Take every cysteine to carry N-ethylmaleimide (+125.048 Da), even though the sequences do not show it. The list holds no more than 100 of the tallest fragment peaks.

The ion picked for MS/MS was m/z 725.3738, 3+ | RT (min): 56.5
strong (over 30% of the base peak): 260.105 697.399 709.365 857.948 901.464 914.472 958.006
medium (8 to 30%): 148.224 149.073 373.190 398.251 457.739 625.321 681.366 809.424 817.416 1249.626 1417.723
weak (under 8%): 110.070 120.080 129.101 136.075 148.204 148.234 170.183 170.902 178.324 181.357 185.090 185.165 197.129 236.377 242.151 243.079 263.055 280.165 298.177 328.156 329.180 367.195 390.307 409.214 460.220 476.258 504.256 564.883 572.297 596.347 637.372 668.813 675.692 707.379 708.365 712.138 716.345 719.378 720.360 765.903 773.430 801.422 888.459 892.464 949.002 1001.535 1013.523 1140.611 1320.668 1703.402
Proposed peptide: MQLSPSLPAPTHPPPPTYSR (near certain)
Mods: none
Molecular formula: C98H152N26O28S
Calculated monoisotopic mass: 2173.0990 Da
Error: +0.3 ppm
Bond coverage: 11 of 19
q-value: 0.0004
Protein: BY PROTMAP: gi|472587499|gb|EMS24995.1| mitochondrial protein [Rhodosporidium toruloides NP11] gi|647398548|emb|CDR42565.1| RHTO0S07e01288g1_1 [Rhodosporidium toruloides] (FGENESH: predicted gene_12.51, A0A0K3CNI4)
Protein positions: 641-660
Species: Rhodotorula toruloides
Measured neutral mass: 2173.100 Da
Marked peaks:
110.070 → imm H
136.075 → imm Y
185.090 → int(SP)
242.151 → int(QL)
243.079 → b2-17
260.105 → b2
280.165 → int(LSP-18)
298.177 → int(LSP)
329.180 → int(QLS)
367.195 → int(PAPT)
373.190 → b3
409.214 → y7^2
457.739 → y8^2
460.220 → b4
504.256 → int(PAPTH)
625.321 → y11^2
709.365 → y13^2
719.378 → precursor-18^3
720.360 → y6
765.903 → y14^2
809.424 → y15^2
817.416 → y7
857.948 → y16^2
892.464 → y17-18^2
901.464 → y17^2
914.472 → y8
949.002 → y18-18^2
958.006 → y18^2
1013.523 → y19-17^2
1249.626 → y11
1320.668 → y12
1417.723 → y13

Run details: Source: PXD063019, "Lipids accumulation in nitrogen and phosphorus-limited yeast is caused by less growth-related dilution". Organisms in this study: Yarrowia lipolytica and Rhodotorula toruloides. Sample conditions: strain: IFO0880; material: cells; method: label-free data-dependent acquisition, Orbitrap Fusion Lumos. Peptides were produced with trypsin as the protease. Fragmentation was done with HCD.